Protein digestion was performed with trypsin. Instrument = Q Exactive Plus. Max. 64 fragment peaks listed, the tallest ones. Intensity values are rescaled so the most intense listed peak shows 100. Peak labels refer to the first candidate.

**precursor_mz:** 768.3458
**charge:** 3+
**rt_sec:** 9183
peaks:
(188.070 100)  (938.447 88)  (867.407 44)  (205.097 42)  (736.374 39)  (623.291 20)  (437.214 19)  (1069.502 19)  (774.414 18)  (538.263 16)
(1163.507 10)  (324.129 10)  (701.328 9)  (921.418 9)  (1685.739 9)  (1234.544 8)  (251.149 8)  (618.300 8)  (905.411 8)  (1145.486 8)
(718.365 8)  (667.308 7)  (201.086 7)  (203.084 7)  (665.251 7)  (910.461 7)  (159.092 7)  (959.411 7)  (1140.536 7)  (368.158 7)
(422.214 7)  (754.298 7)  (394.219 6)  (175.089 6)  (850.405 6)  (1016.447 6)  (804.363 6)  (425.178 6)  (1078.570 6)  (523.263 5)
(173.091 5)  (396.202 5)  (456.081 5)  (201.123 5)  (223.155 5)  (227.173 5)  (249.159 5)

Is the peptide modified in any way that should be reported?
No reportable modification.

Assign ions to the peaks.
938.45 b9 | 867.41 b8 | 205.10 y1 | 736.37 b7 | 623.29 b6 | 437.21 int(GEHL) | 1069.50 b10 | 1163.51 y9 | 324.13 int(GEH) | 921.42 b9-NH3 | 1685.74 b16 | 1234.54 y10 | 251.15 int(HL) | 618.30 y4 | 905.41 y7 | 1145.49 y9-H2O | 718.37 b7-H2O | 201.09 int(AE) | 203.08 int(MA) | 910.46 a9 | 159.09 imm. W | 1140.54 b11 | 368.16 y2 | 422.21 b4 | 394.22 a4 | 175.09 int(MA-CO) | 1016.45 y8-H2O | 804.36 y6 | 425.18 int(TGEH) | 173.09 int(AE-CO) | 201.12 int(SL) | 223.16 int(HL-CO)

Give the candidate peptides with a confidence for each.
{"NVAHNSLMAMAEETGEHLYW": "99%"}

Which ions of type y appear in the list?
y1, y2, y4, y6, y7, y9 and y10.

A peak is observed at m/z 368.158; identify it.
m/z 368.158 = y2; the last 2 residues (YW), charge 1+.

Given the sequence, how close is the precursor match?
theoretical_mz=768.3455; error=+0.4 ppm.

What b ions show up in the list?
b4, b6, b7, b8, b9, b10, b11 and b16.